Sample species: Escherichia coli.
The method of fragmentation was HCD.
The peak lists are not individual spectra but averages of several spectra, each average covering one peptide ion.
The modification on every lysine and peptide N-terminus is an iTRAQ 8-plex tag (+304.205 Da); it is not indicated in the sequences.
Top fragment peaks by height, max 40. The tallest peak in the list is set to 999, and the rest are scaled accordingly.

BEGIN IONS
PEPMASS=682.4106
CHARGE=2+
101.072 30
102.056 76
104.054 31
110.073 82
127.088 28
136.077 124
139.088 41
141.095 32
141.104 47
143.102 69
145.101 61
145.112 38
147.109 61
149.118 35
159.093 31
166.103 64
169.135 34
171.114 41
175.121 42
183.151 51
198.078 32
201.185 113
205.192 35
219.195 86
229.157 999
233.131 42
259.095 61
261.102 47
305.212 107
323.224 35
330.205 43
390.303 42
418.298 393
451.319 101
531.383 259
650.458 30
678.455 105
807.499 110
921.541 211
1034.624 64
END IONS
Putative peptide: ILFENLTPL
Estimated confidence: 0.99
Mods: only the fixed ones
Cleavages seen: 7 of 8
Source protein: Transcription termination factor Rho (rho, P0AG30)
Location: 131-139
Protein's organism: Escherichia coli
Stretches of unproven order: P8-L9
Peak annotations: [(102.056, "imm E"), (229.157, "y2"), (305.212, "intact tag"), (330.205, "y3"), (390.303, "a1"), (418.298, "b1"), (531.383, "b2"), (650.458, "a3"), (678.455, "b3"), (807.499, "b4"), (921.541, "b5"), (1034.624, "b6")]